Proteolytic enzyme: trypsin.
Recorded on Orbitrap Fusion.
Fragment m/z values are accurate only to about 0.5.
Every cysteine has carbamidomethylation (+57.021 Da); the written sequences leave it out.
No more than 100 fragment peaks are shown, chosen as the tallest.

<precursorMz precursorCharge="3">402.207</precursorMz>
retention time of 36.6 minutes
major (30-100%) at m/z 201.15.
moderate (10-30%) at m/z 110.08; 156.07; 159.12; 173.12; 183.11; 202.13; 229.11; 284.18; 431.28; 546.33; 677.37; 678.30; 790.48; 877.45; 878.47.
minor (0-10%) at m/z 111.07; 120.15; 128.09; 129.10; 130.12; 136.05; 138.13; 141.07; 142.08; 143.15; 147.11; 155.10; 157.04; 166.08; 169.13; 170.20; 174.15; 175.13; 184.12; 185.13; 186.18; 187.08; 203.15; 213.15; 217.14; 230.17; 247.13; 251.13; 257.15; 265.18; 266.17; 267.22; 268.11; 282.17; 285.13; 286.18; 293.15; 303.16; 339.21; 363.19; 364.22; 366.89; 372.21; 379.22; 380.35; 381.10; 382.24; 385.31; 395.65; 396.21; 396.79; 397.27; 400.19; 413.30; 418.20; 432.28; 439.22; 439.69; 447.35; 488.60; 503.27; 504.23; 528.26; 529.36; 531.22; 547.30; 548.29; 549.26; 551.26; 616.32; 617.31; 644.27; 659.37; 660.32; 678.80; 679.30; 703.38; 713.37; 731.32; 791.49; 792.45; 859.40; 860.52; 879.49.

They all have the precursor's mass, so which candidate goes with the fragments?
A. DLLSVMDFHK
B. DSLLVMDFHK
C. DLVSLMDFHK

Answer: C

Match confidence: 99%
Annotated peaks: a2 (201.15), y5 (677.37), y7 (877.45), y4 (546.33), Imm-H (110.08), y2 (284.18), b2 (229.11), y3 (431.28), y6 (790.48), y5 13C (678.30), y7 13C (878.47), y2-H2O (266.17), y1 (147.11), y7^2 (439.22), y6 13C (791.49), y4 13C (547.30), y5^2 (339.21), y1-H2O (129.10), Imm-F (120.15), b6 (659.37), y3 13C (432.28)